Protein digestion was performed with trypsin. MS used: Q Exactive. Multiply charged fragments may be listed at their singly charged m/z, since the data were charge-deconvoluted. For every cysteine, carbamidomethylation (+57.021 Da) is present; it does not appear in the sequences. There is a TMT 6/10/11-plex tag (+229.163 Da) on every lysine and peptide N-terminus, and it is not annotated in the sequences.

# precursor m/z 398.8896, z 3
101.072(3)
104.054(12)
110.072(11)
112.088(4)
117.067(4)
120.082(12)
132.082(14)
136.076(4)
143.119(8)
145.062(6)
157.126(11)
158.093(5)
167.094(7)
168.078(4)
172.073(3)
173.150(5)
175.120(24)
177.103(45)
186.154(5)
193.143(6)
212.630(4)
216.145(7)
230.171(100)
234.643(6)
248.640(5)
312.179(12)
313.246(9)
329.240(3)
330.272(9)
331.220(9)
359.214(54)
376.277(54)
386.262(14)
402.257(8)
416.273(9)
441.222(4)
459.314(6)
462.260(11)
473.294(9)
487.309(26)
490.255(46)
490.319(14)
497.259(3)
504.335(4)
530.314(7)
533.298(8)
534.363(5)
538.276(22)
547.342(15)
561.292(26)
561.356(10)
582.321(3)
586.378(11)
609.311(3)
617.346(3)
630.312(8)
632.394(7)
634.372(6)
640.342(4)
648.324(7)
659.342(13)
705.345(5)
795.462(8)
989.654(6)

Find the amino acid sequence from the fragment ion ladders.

With a charge of 3+, the precursor at m/z 398.8896 amounts to 1193.647 Da as a neutral molecule.

y series | from C-terminus | start H2O + H+ (19.018):
y1 376.277: +357.259 = K(+229.16)
y2 490.319: +114.042 = N
y3 547.342: +57.023 = G
y4 634.372: +87.030 = S
From the last y ion to the intact peptide (MH+): 560.28 = a gap, not read here

b series (read from the N-terminus; start 1.007, a proton):
b1 359.214: +358.207 = E with the terminal +229.16
b2 490.255: +131.041 = M
b3 561.292: +71.037 = A
b4 648.324: +87.032 = S
b5 705.345: +57.021 = G
Last b -> MH+ - H2O (whole peptide): 471.30 = maybe K(+229.16) + N; order not shown

Spectrum assigned to EMASGNK (calc. 1193.648 Da).

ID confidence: secure
Peak labels: immonium M = 104.054, intact tag = 230.171, a1 = 331.220, b1 = 359.214, y1 = 376.277, a2 = 462.260, y2-NH3 = 473.294, b2 = 490.255, y2 = 490.319, y3-NH3 = 530.314, a3 = 533.298, y3 = 547.342, b3 = 561.292, y4-NH3 = 617.346, b4-H2O = 630.312, y4 = 634.372, b4 = 648.324, b5 = 705.345